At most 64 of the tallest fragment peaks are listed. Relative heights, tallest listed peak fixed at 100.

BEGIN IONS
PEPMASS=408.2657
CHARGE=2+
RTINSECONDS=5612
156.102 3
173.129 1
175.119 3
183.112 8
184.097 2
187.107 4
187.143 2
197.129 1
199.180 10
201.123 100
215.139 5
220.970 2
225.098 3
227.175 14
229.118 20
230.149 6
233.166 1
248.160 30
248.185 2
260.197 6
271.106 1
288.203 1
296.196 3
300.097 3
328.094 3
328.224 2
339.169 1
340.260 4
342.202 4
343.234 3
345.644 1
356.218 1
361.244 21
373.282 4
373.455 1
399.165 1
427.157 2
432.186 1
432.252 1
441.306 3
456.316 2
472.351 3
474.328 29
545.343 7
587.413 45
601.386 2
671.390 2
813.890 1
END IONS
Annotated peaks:
248.16	y2 +TK
361.24	y3 +L
474.33	y4 +L
587.41	y5 +I
229.12	b2 +DL
342.20	b3 +I
230.15	y2-H2O
343.23	y3-H2O
456.32	y4-H2O
201.12	a2
187.14	int. LT-CO
197.13	int. LT-H2O
199.18	int. LI-CO
215.14	int. LT
227.18	int. LI
328.22	int. LLT
340.26	int. LIL
441.31	int. ILLT
Candidates: {"DLILLTK": "very strong"}
PTMs: none
Monoisotopic mass: 814.5164 Da
Bond coverage: 4 of 6
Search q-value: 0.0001
Measured neutral mass: 814.517 Da
Order not fixed by the main ion series: D1-L2, T6-K7

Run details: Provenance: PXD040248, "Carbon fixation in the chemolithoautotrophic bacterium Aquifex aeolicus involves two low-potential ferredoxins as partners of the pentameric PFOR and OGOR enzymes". The sample was sourced from Aquifex aeolicus. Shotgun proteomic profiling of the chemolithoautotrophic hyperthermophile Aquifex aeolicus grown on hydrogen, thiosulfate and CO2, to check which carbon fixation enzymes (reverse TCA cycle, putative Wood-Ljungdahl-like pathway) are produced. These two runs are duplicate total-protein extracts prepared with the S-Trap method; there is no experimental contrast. Experimental condition: strain: VF5; material: cells; medium: SME mineral medium with thiosulfate under H2/CO2; time: late exponential phase; extract: total protein extract (5% SDS), S-Trap digestion. The protein sample was treated with trypsin for digestion. Fragmentation: HCD; instrument: Q Exactive.